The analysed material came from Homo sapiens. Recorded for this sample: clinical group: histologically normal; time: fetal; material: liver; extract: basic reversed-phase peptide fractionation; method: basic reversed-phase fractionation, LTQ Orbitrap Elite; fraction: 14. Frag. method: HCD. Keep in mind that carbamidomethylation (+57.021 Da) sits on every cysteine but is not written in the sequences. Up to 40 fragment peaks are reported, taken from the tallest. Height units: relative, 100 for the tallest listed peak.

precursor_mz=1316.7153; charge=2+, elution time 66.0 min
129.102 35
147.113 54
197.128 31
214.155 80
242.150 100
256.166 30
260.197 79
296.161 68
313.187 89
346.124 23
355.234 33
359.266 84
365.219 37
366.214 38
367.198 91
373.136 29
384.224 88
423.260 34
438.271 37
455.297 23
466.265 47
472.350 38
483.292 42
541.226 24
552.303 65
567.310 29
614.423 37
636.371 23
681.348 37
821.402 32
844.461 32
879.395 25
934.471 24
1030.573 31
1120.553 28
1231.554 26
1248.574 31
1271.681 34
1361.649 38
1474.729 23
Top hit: QLAAVTEDKYEILQSVDDAAIVIK
Match probability: 99%
Modified residues: none; Molecular formula: C117H194N28O40; Theoretical neutral mass: 2631.4007 Da; Bond coverage: 11 of 23
Peaks accounted for:
- y1-H2O, 129.102
- y1, 147.113
- a2, 214.155
- b2, 242.150
- LAA internal, 256.166
- y2, 260.197
- b3-NH3, 296.161
- b3, 313.187
- TED internal, 346.124
- ILQ internal, 355.234
- y3, 359.266
- b4-H2O, 366.214
- b4-NH3, 367.198
- DDAA internal, 373.136
- b4, 384.224
- a5, 455.297
- b5-NH3, 466.265
- y4, 472.350
- b5, 483.292
- b6-NH3, 567.310
- y6, 614.423
- b12(2+), 681.348
- y10, 1030.573